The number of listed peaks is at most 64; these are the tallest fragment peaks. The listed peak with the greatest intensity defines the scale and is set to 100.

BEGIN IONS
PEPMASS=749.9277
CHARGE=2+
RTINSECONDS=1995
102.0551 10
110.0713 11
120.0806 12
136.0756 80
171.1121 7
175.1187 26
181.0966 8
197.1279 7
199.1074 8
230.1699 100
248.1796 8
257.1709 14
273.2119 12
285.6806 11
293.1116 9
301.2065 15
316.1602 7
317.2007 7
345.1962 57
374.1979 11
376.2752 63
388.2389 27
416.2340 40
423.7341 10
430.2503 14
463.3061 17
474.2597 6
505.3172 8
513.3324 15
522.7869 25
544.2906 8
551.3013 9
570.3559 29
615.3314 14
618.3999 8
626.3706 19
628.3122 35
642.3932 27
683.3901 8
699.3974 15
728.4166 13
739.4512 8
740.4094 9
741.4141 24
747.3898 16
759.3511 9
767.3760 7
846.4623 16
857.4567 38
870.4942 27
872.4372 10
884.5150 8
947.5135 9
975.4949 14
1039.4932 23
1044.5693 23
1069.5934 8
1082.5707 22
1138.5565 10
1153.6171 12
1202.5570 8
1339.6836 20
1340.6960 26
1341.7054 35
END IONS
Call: (tmt)-AENALEPVISAR
Probability: 99%
Modified residues: a TMT 6/10/11-plex tag on the N-terminus
Formula: C62[13C]4H112N17[15N]O21
Calculated monoisotopic mass: 1497.8354 Da
Precursor mass error: +3.6 ppm
Intensity explained: 27%
Cleavages seen: 7 of 11
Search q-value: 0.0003
Observed mass: 1497.841 Da
Cleavage: one end was not made by the enzyme
Stretches of unproven order: P7-A11
Fragment ions: [(102.0551, "imm. E"), (175.1187, "y1"), (230.1699, "whole tag"), (273.2119, "a1"), (301.2065, "b1"), (316.1602, "y3-NH3"), (430.2503, "b2"), (544.2906, "b3"), (615.3314, "b4"), (642.3932, "y6"), (728.4166, "b5"), (741.4141, "precursor-NH3^2+"), (857.4567, "b6"), (884.5150, "y8"), (1069.5934, "y10")]

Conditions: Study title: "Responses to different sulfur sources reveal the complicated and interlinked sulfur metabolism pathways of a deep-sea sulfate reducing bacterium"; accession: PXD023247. This sample is of Oceanidesulfovibrio marinus origin. The sample: run type: fraction series; strain: CS1; material: cells. The protein sample was treated with trypsin for digestion. The mass spectrometer used was Q Exactive Plus, with HCD as the fragmentation method.